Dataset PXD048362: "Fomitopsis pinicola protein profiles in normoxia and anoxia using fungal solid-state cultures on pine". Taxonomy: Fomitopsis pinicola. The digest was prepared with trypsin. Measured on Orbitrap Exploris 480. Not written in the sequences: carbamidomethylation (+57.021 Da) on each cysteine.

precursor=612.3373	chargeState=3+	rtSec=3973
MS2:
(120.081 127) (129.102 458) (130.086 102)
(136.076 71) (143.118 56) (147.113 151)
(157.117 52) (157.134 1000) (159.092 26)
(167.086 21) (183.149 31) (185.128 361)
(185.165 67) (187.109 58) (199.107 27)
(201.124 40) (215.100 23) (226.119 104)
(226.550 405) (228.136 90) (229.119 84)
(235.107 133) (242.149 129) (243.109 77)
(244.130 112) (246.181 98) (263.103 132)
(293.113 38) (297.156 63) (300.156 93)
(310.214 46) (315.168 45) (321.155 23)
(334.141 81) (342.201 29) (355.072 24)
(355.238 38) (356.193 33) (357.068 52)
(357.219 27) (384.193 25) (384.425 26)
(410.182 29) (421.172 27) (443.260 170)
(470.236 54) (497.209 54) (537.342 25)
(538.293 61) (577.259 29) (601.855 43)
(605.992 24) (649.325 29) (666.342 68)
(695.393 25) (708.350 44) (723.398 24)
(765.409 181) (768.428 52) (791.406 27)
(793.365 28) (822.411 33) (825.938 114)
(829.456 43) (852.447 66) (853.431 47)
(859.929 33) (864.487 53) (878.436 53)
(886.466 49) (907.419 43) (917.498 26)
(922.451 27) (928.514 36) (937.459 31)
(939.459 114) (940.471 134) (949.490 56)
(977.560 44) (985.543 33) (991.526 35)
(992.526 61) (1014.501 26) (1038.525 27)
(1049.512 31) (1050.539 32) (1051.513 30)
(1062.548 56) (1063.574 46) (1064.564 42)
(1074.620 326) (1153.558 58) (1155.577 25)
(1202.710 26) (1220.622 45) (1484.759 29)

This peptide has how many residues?
A total of 16 residues.

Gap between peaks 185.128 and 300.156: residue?
The residue mass of aspartate (D) is 115.027, which matches the gap of 115.028.

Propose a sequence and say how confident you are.
AIDFADKPLVVQYEVK 0.99

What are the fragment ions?
120.081 imm(F) | 129.102 y1-H2O | 130.086 y1-NH3 | 136.076 imm(Y) | 147.113 y1 | 157.134 a2 | 185.128 b2 | 246.181 y2 | 300.156 b3 | 310.214 internal-PLV | 315.168 internal-ADK | 334.141 internal-DFA | 357.219 y3-H2O | 421.172 internal-QYE | 537.342 internal-PLVVQ | 538.293 y4 | 601.855 y10++ | 649.325 y5-NH3 | 666.342 y5 | 765.409 y6 | 768.428 y13++ | 825.938 y14++ | 864.487 y7 | 977.560 y8 | 1074.620 y9 | 1202.710 y10